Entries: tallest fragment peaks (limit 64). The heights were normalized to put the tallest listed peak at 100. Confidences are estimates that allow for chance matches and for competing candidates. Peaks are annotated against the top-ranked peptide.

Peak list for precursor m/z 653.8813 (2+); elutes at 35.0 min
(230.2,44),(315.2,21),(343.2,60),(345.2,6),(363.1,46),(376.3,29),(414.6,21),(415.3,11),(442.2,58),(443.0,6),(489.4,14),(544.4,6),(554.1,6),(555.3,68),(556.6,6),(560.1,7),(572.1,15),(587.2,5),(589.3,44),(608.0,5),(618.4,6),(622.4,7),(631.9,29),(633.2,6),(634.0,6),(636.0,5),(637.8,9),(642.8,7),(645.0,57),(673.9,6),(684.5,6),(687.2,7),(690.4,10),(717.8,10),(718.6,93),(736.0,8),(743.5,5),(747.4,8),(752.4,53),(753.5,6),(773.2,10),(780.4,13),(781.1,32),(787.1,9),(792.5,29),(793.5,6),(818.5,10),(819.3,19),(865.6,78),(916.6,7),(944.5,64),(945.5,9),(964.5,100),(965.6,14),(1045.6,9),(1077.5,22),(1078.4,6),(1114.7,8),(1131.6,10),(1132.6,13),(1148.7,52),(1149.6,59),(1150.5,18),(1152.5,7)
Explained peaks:
363.1	y3
589.3	y5
752.4	y6
865.6	y7
964.5	y8
343.2	b1
442.2	b2
555.3	b3
718.6	b4
944.5	b6
1045.6	b7
1132.6	b8
345.2	y3-18
1114.7	b8-18
315.2	a1
690.4	a4
916.6	a6
645.0	prec-18^2+
753.5	y6 iso1
945.5	b6 iso1
965.6	y8 iso1
Candidate: (tmt)-LVLYPETSR (99%)
Modified residues: a TMT 6/10/11-plex tag on the N-terminus; Formula: C57[13C]4H100N13[15N]O17; Theoretical neutral mass: 1305.7495 Da; Error: -1.1 ppm; Matched intensity: 58%; Precursor neutral mass: 1305.748 Da; Residues whose order the peaks leave open: P5-E6

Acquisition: The sample under study is from Homo sapiens. Conditions of this sample: material: nuclear lysate; extract: streptavidin enrichment of biotin-tagged chromatin proteins. Protease: trypsin. MS instrument: LTQ Orbitrap | fragmentation: CID. Fragment masses are of low resolution, good to about 0.5 m/z.